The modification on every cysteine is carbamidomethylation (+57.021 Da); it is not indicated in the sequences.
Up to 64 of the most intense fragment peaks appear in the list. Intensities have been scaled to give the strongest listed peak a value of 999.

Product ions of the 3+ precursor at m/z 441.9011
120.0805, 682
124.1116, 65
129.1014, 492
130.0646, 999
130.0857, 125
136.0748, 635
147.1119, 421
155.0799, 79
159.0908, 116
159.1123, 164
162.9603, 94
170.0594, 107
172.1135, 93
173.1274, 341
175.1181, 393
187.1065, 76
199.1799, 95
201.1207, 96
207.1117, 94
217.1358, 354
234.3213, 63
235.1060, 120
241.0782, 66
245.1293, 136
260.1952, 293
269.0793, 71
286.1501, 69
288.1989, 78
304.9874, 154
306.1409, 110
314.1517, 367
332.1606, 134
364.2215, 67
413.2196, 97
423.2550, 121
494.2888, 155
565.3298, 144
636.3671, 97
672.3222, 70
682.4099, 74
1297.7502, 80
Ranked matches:
1) MLSVQEAAAYLK (prob. 99%)
Modifications: none; Chemical formula: C59H98N14O18S; Theoretical neutral mass: 1322.6904 Da; Precursor error: -6.8 ppm; Explained intensity: 46%; Bond coverage: 8 of 11; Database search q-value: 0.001; From protein: Inner nuclear membrane protein Man1 (Lemd3, Q9WU40); Location: 564-575; Taxon: Mus musculus; Stretches of unproven order: M1-L2, V4-E6
Peak assignments:
y1	147.1119
y2	260.1952
y3	423.2550
y4	494.2888
y5	565.3298
y6	636.3671
b2	245.1293
b3	332.1606
y1-H2O	129.1014
y1-NH3	130.0857
b3-H2O	314.1517
b4-H2O	413.2196
a2	217.1358
internal AAY	306.1409
imm. Y	136.0748

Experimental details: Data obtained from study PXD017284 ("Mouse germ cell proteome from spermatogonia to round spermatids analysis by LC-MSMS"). The biological source of the sample is Mus musculus. The sample: material: male germ cells; fraction: fraction 4. Proteins were proteolysed with trypsin. Which instrument and fragmentation? Q Exactive HF and HCD.